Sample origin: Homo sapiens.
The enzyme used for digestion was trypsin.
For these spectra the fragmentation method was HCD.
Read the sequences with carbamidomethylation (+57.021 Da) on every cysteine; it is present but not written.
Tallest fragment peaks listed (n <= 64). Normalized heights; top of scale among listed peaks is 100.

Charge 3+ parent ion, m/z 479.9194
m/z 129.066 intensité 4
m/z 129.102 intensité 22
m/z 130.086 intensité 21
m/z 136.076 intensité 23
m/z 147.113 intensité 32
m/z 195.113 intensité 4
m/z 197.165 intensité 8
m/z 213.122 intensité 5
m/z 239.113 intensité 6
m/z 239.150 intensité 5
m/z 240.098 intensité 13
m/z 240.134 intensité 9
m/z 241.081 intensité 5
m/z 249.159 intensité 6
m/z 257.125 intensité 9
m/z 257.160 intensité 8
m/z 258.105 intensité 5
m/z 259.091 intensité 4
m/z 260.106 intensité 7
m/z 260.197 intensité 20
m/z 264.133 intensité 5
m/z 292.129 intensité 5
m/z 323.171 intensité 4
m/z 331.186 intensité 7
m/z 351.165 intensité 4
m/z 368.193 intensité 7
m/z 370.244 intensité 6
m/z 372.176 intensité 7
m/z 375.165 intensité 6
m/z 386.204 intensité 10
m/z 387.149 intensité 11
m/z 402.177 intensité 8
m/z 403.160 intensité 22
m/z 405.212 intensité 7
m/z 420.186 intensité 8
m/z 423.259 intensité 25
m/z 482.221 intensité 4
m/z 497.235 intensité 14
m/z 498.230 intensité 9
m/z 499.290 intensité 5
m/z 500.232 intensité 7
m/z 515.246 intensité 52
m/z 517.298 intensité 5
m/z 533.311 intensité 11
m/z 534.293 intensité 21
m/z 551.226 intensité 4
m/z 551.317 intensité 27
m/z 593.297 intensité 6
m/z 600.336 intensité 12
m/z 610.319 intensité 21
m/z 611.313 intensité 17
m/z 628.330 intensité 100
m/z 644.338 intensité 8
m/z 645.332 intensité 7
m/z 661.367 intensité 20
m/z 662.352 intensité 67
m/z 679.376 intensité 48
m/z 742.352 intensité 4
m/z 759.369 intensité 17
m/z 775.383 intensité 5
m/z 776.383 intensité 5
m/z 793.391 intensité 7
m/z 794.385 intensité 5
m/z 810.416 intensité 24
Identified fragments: 147.11 [y1], 260.20 [y2], 423.26 [y3], 551.32 [y4], 679.38 [y5], 810.42 [y6], 257.16 [b2], 386.20 [b3], 515.25 [b4], 628.33 [b5], 759.37 [b6], 129.10 [y1-18], 130.09 [y1-17], 533.31 [y4-18], 534.29 [y4-17], 662.35 [y5-17], 793.39 [y6-17], 239.15 [b2-18], 240.13 [b2-17], 368.19 [b3-18], 497.24 [b4-18], 610.32 [b5-18], 600.34 [a5], 241.08 [internal-EE-18], 257.13 [internal-QQ], 259.09 [internal-EE], 260.11 [internal-MQ], 264.13 [internal-QY-28], 292.13 [internal-QY], 372.18 [internal-EEL], 387.15 [internal-QEE], 405.21 [internal-QYL], 420.19 [internal-QQY], 500.23 [internal-QEEL], 551.23 [internal-MQQY], 136.08 [immonium Y]
Call: KQEELMQQYLK (confidence 0.99)
Formula: C63H104N16O20S
Theoretical neutral mass: 1436.7334 Da
Mass error: +2.1 ppm
Share of listed intensity explained: 77%
Precursor neutral mass: 1436.736 Da
Residues the ladder does not order: K1-Q2